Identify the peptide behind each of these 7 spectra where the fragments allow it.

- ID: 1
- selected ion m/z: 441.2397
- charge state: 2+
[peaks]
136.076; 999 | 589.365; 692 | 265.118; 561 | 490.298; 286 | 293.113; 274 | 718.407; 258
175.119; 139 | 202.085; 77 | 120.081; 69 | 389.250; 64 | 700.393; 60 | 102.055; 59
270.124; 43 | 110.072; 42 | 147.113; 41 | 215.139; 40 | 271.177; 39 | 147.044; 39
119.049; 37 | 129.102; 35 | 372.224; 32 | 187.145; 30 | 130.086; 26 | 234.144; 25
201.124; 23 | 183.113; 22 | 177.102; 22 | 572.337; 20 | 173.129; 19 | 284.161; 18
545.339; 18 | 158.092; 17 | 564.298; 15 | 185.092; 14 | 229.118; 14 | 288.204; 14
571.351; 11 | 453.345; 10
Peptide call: YEVTTLR
P(correct): 98%
Modifications: none; Calculated mass: 880.4654 Da; Error: -0.7 ppm; Bond coverage: 6 of 6; Source protein: Troponin T type 3a (Skeletal, fast) isoform X1 (tnnt3a, A0AC58IVY9)
What each peak is:
102.055  immonium E
136.076  immonium Y
158.092  y1-NH3
173.129  VT-CO internal
175.119  y1
183.113  VT-H2O internal
187.145  TL-CO internal
201.124  VT internal
215.139  TL internal
229.118  EV internal
265.118  a2
271.177  y2-NH3
288.204  y2
293.113  b2
372.224  y3-NH3
389.250  y3
490.298  y4
571.351  y5-H2O
572.337  y5-NH3
589.365  y5
700.393  y6-H2O
718.407  y6

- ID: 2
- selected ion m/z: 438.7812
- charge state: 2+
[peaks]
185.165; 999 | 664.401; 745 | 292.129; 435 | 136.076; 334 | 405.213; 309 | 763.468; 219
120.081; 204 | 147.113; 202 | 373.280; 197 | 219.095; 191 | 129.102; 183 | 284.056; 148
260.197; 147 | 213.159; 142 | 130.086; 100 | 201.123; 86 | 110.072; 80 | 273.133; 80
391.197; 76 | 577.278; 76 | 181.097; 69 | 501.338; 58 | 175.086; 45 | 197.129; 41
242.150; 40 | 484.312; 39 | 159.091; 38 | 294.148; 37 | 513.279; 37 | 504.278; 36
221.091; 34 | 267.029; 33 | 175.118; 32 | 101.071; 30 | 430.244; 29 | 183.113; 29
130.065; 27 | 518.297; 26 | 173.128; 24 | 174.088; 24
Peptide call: LVYQLLK
P(correct): 95%
Modifications: none; Calculated mass: 875.5480 Da; Error: -0.2 ppm; Bond coverage: 6 of 6; Source protein: THO complex subunit 1 (thoc1, Q7SYB2)
What each peak is:
101.071  immonium Q
129.102  y1-H2O
130.086  y1-NH3
136.076  immonium Y
147.113  y1
185.165  a2
213.159  b2
242.150  QL internal
260.197  y2
292.129  YQ internal
373.280  y3
391.197  VYQ internal
405.213  YQL internal
484.312  y4-NH3
501.338  y4
504.278  b4
518.297  YQLL internal
664.401  y5
763.468  y6

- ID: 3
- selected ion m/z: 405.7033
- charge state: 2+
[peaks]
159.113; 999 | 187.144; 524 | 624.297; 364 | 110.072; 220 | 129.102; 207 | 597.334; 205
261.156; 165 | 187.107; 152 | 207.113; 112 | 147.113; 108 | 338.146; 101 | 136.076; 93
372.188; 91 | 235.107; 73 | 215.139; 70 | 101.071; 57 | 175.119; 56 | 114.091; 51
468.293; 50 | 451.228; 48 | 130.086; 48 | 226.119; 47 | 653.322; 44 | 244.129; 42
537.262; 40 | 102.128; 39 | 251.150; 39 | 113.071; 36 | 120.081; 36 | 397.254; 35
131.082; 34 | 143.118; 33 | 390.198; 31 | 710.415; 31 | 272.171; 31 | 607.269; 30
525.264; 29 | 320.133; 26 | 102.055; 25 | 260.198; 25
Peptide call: SVSFENK
P(correct): 90%
Modifications: none; Calculated mass: 809.3919 Da; Error: +0.1 ppm; Bond coverage: 5 of 6
What each peak is:
102.055  immonium E
120.081  immonium F
129.102  y1-H2O
130.086  y1-NH3
147.113  y1
159.113  a2
187.107  b2
207.113  SF-CO internal
235.107  SF internal
244.129  y2-NH3
261.156  y2
372.188  y3-H2O
390.198  y3
537.262  y4
607.269  y5-NH3
624.297  y5

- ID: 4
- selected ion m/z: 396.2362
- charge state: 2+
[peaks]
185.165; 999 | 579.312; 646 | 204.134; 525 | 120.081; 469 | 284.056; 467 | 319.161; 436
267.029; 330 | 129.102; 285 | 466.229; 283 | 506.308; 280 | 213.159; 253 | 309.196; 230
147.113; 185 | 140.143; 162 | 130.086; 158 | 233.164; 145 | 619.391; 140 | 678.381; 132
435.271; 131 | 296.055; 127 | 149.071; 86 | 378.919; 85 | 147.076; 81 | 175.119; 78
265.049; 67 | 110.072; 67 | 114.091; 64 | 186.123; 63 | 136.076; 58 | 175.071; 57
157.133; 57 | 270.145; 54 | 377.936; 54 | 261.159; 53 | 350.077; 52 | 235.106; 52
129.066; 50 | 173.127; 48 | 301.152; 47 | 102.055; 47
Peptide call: LVLFDGK
P(correct): 98%
Modifications: none; Calculated mass: 790.4589 Da; Error: -1.3 ppm; Bond coverage: 6 of 6; Source protein: Lysophosphatidylserine lipase ABHD12 (si:ch211-117n7.6, A0A8N7TD50)
What each peak is:
120.081  immonium F
129.102  y1-H2O
130.086  y1-NH3
147.113  y1
185.165  a2
186.123  y2-H2O
204.134  y2
213.159  b2
233.164  LF-CO internal
261.159  LF internal
301.152  y3-H2O
319.161  y3
466.229  y4
579.312  y5
678.381  y6

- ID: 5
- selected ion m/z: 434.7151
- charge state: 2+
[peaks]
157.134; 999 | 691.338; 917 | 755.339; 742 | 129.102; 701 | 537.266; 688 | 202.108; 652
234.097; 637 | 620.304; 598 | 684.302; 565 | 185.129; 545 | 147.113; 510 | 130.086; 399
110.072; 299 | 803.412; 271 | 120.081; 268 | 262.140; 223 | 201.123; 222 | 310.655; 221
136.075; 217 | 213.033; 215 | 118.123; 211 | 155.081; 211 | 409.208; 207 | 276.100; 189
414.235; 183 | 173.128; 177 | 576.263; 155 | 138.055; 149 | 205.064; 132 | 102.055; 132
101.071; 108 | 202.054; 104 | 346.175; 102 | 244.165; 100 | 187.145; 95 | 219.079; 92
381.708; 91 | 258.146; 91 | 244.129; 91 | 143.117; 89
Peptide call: IAM(+15.99)GAFDK
P(correct): 95%
Modifications: oxidation on M3; Calculated mass: 867.4160 Da; Error: -0.5 ppm; Bond coverage: 6 of 7; Source protein: Medium-chain specific acyl-CoA dehydrogenase, mitochondrial (acadm, A2CG95)
What each peak is:
120.081  immonium F
129.102  y1-H2O
130.086  y1-NH3
147.113  y1
157.134  a2
185.129  b2
205.064  M(+15.99)G internal
219.079  AM(+15.99) internal
244.129  y2-H2O
262.140  y2
276.100  AM(+15.99)G internal
409.208  y3
537.266  y5
620.304  y6-CH4SO
684.302  y6
691.338  y7-CH4SO
755.339  y7

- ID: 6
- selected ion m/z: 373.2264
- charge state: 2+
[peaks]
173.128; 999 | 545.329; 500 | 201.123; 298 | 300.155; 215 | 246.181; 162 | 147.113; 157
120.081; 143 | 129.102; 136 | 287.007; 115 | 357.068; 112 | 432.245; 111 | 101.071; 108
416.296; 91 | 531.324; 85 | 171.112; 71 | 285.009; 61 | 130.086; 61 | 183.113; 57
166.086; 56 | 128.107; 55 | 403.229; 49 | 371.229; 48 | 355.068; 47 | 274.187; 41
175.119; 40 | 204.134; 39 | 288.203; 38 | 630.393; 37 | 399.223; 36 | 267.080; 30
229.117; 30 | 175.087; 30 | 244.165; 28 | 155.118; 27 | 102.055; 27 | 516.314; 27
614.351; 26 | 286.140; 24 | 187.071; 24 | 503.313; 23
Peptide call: TVLGEVK
P(correct): 80%
What each peak is:
102.055  immonium E
129.102  y1-H2O
130.086  y1-NH3
147.113  y1
171.112  LG internal
173.128  a2
183.113  b2-H2O
187.071  GE internal
201.123  b2
229.117  EV internal
246.181  y2
286.140  GEV internal
300.155  LGE internal
371.229  b4
399.223  VLGE internal
432.245  y4
545.329  y5

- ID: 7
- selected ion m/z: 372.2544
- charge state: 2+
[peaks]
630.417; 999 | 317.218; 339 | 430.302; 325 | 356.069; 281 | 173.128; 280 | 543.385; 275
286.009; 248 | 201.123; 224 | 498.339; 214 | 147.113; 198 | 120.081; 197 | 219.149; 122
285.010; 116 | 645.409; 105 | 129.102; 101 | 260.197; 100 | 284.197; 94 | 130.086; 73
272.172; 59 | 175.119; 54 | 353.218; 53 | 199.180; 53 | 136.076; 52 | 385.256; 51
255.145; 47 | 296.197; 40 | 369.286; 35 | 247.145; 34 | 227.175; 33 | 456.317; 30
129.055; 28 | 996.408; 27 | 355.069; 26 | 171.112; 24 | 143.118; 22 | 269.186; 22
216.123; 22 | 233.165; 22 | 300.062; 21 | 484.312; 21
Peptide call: ISIIGLK
P(correct): 90%
Alternative assignments: ISILGIK - 5%
I/L variants: identical fragment masses.
Modifications: none; Calculated mass: 742.4953 Da; Error: -1.4 ppm; Bond coverage: 6 of 6
What each peak is under the best match:
129.102  y1-H2O
130.086  y1-NH3
143.118  IG-CO internal
147.113  y1
171.112  IG internal
173.128  a2
199.180  II-CO internal
201.123  b2
227.175  II internal
260.197  y2
284.197  IIG internal
296.197  b3-H2O
317.218  y3
430.302  y4
456.317  a5
484.312  b5
543.385  y5
630.417  y6

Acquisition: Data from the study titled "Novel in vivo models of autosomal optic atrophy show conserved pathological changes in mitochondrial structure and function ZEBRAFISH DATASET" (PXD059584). The biological material was derived from Danio rerio. 25 larval heads lysed in LYSE buffer with beads and sonication; iST kit (PreOmics) digestion; C18 nano-LC (Ultimate 3000 RSLCnano) on Q Exactive, HCD; MaxQuant label-free quantification. Sample details: material: larval heads. The protease used was trypsin. Acquisition was done on Q Exactive. Fragments with a clear isotope pattern were recalculated as singly charged ions.